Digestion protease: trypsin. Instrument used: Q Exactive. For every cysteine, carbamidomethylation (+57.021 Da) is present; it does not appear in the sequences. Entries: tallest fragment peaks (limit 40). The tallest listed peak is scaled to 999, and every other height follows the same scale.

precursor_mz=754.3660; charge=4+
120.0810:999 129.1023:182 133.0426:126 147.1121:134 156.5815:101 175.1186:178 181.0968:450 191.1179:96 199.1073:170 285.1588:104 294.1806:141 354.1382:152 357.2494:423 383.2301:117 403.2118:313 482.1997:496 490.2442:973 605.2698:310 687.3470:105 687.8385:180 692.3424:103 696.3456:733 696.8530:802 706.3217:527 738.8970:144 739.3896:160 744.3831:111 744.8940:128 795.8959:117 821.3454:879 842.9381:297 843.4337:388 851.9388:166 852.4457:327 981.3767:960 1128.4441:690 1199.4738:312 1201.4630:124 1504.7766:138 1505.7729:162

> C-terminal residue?
Arginine, i.e. R.

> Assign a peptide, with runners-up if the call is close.
TDHQPIKESALGNIPTIAFCDTDSPMR (99%)

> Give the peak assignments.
{"immonium F": 120.0810, "immonium C(cam)": 133.0426, "y1": 175.1186, "PT-H2O internal": 181.0968, "PT internal": 199.1073, "b3": 354.1382, "PTIA internal": 383.2301, "y3": 403.2118, "b4": 482.1997, "y4": 490.2442, "y5": 605.2698, "b13-H2O 2+": 687.3470, "b13-NH3 2+": 687.8385, "b6": 692.3424, "b13 2+": 696.3456, "b13 2+ iso1": 696.8530, "y6": 706.3217, "b14-NH3 2+": 744.3831, "y7": 821.3454, "b16-H2O 2+": 842.9381, "b16-NH3 2+": 843.4337, "b16 2+": 851.9388, "b16 2+ iso1": 852.4457, "y8": 981.3767, "y9": 1128.4441, "y10": 1199.4738, "b14": 1504.7766, "b14 iso1": 1505.7729}

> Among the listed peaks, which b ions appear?
b3, b4, b6, b13, b14 and b16.

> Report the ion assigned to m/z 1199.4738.
m/z 1199.4738 represents y10, namely the last 10 residues (AFCDTDSPMR), charge 1+.

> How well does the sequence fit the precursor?
The calculated m/z is 754.3641, so the error is +2.5 ppm.

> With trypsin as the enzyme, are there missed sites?
Count: 1. Location: after K7.